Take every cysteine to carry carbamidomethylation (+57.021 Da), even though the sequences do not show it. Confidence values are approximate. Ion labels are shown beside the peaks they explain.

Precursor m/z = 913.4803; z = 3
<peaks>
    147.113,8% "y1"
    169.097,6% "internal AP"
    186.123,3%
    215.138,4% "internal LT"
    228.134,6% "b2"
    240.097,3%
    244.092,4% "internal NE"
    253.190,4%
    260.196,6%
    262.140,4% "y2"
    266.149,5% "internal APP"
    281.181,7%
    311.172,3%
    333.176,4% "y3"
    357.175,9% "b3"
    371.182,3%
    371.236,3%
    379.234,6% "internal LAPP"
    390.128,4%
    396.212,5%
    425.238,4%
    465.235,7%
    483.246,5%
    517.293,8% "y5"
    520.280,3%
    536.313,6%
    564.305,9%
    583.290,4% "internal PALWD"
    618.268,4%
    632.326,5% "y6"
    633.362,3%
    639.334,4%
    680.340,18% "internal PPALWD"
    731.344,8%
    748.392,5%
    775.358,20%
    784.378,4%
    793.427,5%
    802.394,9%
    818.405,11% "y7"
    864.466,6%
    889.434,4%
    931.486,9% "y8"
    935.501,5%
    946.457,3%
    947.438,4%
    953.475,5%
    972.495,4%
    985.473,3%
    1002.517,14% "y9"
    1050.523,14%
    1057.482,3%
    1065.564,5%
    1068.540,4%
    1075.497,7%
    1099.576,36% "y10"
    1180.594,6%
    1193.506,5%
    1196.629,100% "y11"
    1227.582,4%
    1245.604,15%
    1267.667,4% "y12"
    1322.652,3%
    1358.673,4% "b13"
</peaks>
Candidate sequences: {"INELTGIKESDTGLAPPALWDLAADK": "99%"}
Mods: none; Calculated mass: 2737.4174 Da; Precursor error: +0.6 ppm; Cleavages seen: 14 of 25; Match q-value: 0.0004; Residues whose order the peaks leave open: I1-N2, L4-G13, L22-A23

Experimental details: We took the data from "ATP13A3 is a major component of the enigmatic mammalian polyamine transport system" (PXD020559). Sample organism: Cricetulus griseus. Conditions of this sample: strain: CHO cells; material: cells; extract: membrane fraction. For digestion, trypsin was used. MS instrument: Q Exactive HF. Peaks come from MaxQuant's processed lists, in which most multiply charged fragments are given as 1+.